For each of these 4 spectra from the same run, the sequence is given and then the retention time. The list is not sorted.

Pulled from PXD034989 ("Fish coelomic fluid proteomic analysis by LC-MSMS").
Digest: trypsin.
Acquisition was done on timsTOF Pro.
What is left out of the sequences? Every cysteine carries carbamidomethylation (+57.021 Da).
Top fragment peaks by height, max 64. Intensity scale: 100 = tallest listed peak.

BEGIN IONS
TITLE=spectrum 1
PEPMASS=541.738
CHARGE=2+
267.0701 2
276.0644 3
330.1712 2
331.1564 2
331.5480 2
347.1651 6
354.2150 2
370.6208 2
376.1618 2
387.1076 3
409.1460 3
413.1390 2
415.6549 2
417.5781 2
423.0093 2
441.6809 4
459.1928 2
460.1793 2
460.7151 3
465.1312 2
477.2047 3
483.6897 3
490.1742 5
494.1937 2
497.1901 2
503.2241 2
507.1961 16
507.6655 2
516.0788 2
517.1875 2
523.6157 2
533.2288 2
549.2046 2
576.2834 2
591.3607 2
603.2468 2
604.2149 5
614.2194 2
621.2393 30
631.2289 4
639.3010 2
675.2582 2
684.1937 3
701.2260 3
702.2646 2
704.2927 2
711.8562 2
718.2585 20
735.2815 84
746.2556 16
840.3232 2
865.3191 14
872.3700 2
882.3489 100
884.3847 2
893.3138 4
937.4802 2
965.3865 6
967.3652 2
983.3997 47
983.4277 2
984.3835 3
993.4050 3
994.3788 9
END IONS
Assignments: 347.1651 (y3+ +DGR); 507.1961 (y4+ +C); 621.2393 (y5+ +N); 735.2815 (y6+ +N); 882.3489 (y7+ +F); 441.6809 (y7++); 983.3997 (y8+ +T); 576.2834 (b5+); 490.1742 (y4-NH3+); 604.2149 (y5-NH3+); 718.2585 (y6-NH3+); 865.3191 (y7-NH3+); 965.3865 (y8-H2O+); 483.6897 (y8-NH3++); 533.2288 (parent-NH3++); 276.0644 (internal CD); 376.1618 (internal FNN); 477.2047 (internal TFNN)
First choice: VTFNNCDGR, probability 0.99
Recorded at 11.2 min

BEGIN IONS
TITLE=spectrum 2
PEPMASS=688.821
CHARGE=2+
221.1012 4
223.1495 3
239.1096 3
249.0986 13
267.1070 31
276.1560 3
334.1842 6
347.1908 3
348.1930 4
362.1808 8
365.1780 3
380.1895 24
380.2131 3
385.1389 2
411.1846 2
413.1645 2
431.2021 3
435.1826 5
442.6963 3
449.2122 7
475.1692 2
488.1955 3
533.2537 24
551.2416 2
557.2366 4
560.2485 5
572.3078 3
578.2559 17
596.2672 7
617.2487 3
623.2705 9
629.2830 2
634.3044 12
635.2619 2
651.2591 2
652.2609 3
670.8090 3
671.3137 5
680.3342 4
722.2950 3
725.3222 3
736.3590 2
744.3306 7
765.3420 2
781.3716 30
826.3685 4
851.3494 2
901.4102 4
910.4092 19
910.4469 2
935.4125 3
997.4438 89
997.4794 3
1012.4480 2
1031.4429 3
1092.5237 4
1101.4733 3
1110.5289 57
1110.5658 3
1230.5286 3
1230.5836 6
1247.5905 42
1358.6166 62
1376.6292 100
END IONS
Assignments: 276.1560 (y2+ +EK); 347.1908 (y3+ +A); 533.2537 (y5+ +GE); 634.3044 (y6+ +T); 781.3716 (y7+ +F); 910.4092 (y8+ +E); 997.4438 (y9+ +S); 1110.5289 (y10+ +I); 1247.5905 (y11+ +H); 267.1070 (b2+ +EH); 380.1895 (b3+ +I); 596.2672 (b5+ +SE); 901.4102 (b8+ +FTG); 1101.4733 (b10+ +EA); 551.2416 (b10++); 1230.5286 (b11+ +E); 1092.5237 (y10-H2O+); 1230.5836 (y11-NH3+); 249.0986 (b2-H2O+); 362.1808 (b3-H2O+); 449.2122 (b4-H2O+); 578.2559 (b5-H2O+); 725.3222 (b6-H2O+); 826.3685 (b7-H2O+); 1012.4480 (b9-H2O+); 239.1096 (a2+); 1376.6292 (parent+); 435.1826 (internal EFTG)
First choice: EHISEFTGEAEK, probability 0.99
Recorded at 20.7 min

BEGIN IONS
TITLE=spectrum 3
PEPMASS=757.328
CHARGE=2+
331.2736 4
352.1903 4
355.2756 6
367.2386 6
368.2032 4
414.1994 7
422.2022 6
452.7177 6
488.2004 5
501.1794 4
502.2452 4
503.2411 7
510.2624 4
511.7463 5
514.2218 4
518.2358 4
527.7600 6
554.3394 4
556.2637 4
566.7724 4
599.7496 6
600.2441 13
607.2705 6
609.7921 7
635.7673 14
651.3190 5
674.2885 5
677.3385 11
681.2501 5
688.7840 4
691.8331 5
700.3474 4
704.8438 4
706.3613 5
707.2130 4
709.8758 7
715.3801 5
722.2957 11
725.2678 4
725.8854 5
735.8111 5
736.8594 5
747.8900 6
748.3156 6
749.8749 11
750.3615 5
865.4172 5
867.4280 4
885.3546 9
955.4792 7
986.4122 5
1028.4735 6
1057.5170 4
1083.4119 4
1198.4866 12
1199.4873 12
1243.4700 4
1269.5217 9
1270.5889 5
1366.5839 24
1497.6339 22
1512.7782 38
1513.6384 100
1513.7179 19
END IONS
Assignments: 607.2705 (y5+); 722.2957 (y6+ +D); 885.3546 (y7+ +Y); 986.4122 (y8+ +T); 1198.4866 (y10+ +PD); 599.7496 (y10++); 1269.5217 (y11+ +A); 1366.5839 (y12+ +P); 1083.4119 (y9-H2O+); 748.3156 (parent-H2O++); 1513.6384 (parent+); 1199.4873 (y10+ isotope)
First choice: FPAPDTYDSDETR, probability 0.99
Recorded at 38.0 min

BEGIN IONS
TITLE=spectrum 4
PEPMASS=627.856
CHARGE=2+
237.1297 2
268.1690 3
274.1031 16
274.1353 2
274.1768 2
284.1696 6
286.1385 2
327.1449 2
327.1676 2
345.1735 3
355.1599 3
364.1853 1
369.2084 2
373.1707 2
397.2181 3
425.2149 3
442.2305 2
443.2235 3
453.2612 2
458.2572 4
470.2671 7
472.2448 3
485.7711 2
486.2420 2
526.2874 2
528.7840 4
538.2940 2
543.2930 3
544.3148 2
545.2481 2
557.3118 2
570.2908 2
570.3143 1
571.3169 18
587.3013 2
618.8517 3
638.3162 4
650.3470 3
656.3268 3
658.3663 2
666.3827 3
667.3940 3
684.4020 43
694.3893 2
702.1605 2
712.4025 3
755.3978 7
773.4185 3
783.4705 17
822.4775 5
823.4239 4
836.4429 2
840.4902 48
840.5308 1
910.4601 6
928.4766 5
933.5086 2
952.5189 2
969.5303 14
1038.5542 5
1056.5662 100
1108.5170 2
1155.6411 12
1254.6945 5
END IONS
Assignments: 284.1696 (y2+ +HK); 470.2671 (y4+ +SV); 783.4705 (y7+ +VLT); 840.4902 (y8+ +G); 969.5303 (y9+ +E); 1056.5662 (y10+ +S); 528.7840 (y10++); 1155.6411 (y11+ +V); 472.2448 (b5+); 571.3169 (b6+ +V); 684.4020 (b7+ +L); 822.4775 (y8-H2O+); 952.5189 (y9-NH3+); 1038.5542 (y10-H2O+); 268.1690 (b3-H2O+); 666.3827 (b7-H2O+); 618.8517 (parent-H2O++); 1254.6945 (parent+); 274.1031 (internal SEG); 286.1385 (internal EGV); 373.1707 (internal VSEG); 425.2149 (internal TSVH)
First choice: VVSEGVLTSVHK, probability 0.99
Recorded at 28.0 min